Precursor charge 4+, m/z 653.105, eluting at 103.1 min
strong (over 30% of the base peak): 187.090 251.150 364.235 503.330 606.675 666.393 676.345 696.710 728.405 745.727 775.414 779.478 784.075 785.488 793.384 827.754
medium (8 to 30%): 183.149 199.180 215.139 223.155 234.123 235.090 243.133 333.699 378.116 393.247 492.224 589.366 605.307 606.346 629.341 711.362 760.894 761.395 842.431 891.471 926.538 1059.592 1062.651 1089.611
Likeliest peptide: LHLAENDPRFEVVYFLYSLKR, probability 90%
PTMs: none; Elemental formula: C123H185N31O32; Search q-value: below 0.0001; Source protein: NADH-quinone oxidoreductase subunit C (nuoC, Q1D8S6); Species: Myxococcus xanthus; Measured neutral mass: 2608.391 Da
Labelled peaks: 666.393 = y5 | 251.150 = b2 | 779.478 = y6 | 793.384 = b7 | 503.330 = y4 | 606.675 = y14^3+ isotope | 728.405 = internal PRFEVV | 364.235 = b3 | 761.395 = b13^2+ isotope | 711.362 = b12^2+ | 760.894 = b13^2+ | 926.538 = y7 | 333.699 = y5^2+ | 1089.611 = y8 | 629.341 = internal PRFEV | 606.346 = y14^3+ | 842.431 = b14^2+ | 223.155 = a2

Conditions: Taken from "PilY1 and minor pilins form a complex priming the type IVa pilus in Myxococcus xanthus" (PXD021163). Species sampled: Myxococcus xanthus DK 1622. Enzyme used for proteolysis: trypsin. MS instrument: Q Exactive.